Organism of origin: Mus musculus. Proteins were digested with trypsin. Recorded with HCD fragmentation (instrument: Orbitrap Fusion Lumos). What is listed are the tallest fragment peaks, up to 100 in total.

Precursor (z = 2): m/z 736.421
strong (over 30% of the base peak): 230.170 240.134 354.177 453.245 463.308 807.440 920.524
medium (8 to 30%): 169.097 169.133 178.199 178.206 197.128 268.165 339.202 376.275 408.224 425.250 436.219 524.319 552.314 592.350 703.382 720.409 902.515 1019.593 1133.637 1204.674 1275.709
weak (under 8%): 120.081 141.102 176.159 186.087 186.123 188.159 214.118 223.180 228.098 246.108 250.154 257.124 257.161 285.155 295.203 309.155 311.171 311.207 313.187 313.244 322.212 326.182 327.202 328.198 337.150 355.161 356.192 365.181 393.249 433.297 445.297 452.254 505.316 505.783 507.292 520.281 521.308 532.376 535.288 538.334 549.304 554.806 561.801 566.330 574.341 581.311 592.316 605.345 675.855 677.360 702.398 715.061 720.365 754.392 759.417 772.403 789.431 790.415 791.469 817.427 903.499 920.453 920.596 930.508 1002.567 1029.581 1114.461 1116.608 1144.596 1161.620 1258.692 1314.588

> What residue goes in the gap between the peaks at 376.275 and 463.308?
The spacing of 87.033 matches serine (S), whose residue mass is 87.032.

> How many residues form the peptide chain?
12 residues long.

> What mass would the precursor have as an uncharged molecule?
M = (m/z − 1.00728) × 2 = 1470.827 Da.

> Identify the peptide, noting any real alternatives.
VPAANVLSQESK[+229.1629]
P(correct): 0.99
Alternative assignments: -

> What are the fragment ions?
807.44 y5; 920.52 y6; 463.31 y2; 453.25 b5; 354.18 int PAAN; 240.13 int PAA; 230.17 cleaved tag; 720.41 y4; 592.35 y3; 169.10 int PA; 376.28 y1; 1019.59 y7; 1133.64 y8; 425.25 a5; 197.13 b2; 436.22 b5-NH3; 1204.67 y9; 268.17 b3; 169.13 a2; 703.38 y4-NH3; 524.32 a6; 1275.71 y10; 339.20 b4; 552.31 b6; 902.52 y6-H2O; 311.21 a4; 285.16 int ANV; 141.10 int PA-CO; 186.09 int AN; 186.12 int NV-CO; 214.12 int NV; 257.12 int AAN; 535.29 b6-NH3; 789.43 y5-H2O; 566.33 int PAANVL; 790.42 y5-NH3; 574.34 y3-H2O; 702.40 y4-H2O; 1116.61 y8-NH3; 250.15 b3-H2O; 327.20 int NVL; 445.30 y2-H2O; 903.50 y6-NH3; 452.25 y6-NH3²⁺; 1002.57 y7-NH3; 1258.69 y10-NH3; 356.19 int AANV

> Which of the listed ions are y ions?
y1, y2, y3, y4, y5, y6, y7, y8, y9 and y10.

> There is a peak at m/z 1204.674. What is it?
You are looking at y9 at m/z 1204.674, which corresponds to the last 9 residues (ANVLSQESK), charge 1+.

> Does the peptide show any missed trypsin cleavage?
The peptide contains none.